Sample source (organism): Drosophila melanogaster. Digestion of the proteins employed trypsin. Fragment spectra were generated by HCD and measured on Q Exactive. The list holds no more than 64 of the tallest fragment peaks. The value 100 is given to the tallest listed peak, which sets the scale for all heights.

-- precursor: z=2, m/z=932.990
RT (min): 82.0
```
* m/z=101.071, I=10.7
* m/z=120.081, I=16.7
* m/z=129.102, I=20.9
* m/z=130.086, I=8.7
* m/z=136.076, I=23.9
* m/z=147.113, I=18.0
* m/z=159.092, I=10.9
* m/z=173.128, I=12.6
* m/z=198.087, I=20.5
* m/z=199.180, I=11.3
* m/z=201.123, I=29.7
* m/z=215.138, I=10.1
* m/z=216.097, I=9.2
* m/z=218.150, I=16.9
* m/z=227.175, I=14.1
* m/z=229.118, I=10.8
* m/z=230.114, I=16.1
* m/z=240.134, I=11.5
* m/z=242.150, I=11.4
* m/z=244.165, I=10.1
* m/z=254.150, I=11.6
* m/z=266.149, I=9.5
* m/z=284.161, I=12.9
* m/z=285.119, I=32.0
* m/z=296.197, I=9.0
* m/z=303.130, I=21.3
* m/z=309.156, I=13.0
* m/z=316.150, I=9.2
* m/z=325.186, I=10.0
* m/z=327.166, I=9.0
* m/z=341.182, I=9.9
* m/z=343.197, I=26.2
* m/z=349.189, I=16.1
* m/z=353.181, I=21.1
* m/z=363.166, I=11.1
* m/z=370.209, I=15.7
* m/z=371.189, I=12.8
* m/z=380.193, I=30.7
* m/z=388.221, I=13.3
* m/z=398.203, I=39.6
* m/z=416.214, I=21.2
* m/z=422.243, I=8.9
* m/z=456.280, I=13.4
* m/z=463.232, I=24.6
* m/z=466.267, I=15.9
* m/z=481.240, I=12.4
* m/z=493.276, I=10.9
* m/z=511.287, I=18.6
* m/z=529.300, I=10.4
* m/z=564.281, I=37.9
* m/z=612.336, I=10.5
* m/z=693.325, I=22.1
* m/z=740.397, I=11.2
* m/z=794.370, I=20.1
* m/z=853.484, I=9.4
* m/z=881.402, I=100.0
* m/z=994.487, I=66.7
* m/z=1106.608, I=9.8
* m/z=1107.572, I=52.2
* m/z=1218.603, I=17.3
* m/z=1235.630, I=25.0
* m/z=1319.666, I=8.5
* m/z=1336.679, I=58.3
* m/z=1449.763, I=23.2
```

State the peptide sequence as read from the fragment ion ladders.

The neutral mass calculated from the precursor m/z 932.990 and charge 2+ is 1863.965 Da.

For the y series, read from the C-terminus and start from water plus a proton (19.018):
y1 147.113: +128.095 = K
y2 218.150: +71.037 = A
y3 349.189: +131.039 = M
y4 463.232: +114.043 = N
y5 564.281: +101.049 = T
y6 693.325: +129.044 = E
y7 794.370: +101.045 = T
y8 881.402: +87.032 = S
y9 994.487: +113.085 = L/I
y10 1107.572: +113.085 = L/I
y11 1235.630: +128.058 = Q
y12 1336.679: +101.049 = T
y13 1449.763: +113.084 = L/I
Final y -> MH+: 415.21 = an open gap

With a proton (1.007) as the starting point, the b ladder from the N-terminus reads:
b ion 216.097: +215.090 = possibly N + T, or Q + S (order not shown)
b ion 303.130: +87.033 = S
b ion 416.214: +113.084 = L/I
b ion 529.300: +113.086 = L/I

Sequence with mass gaps: [215.090 Da]SLLTQLLSTETNMAK. Read L as L or I.

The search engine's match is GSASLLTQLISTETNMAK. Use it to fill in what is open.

The gap of 215.090 is GSA, calculated 215.091.
Whole peptide: calculated 1863.961 Da, measured 1863.965.

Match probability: 99%
Assignments: 101.071 = imm. Q | 129.102 = y1-18 | 130.086 = y1-17 | 147.113 = y1 | 198.087 = b3-18 | 199.180 = int. LL-28 | 201.123 = y2-17 | 215.138 = int. LT | 216.097 = b3 | 218.150 = y2 | 227.175 = int. LL | 230.114 = int. TQ | 242.150 = int. QL | 285.119 = b4-18 | 303.130 = b4 | 325.186 = int. LTQ-18 | 343.197 = int. LTQ | 349.189 = y3 | 388.221 = a5 | 398.203 = b5-18 | 416.214 = b5 | 456.280 = int. LLTQ | 463.232 = y4 | 511.287 = b6-18 | 529.300 = b6 | 564.281 = y5 | 612.336 = b7-18 | 693.325 = y6 | 740.397 = b8-18 | 794.370 = y7 | 853.484 = b9-18 | 881.402 = y8 | 994.487 = y9 | 1107.572 = y10 | 1218.603 = y11-17 | 1235.630 = y11 | 1336.679 = y12 | 1449.763 = y13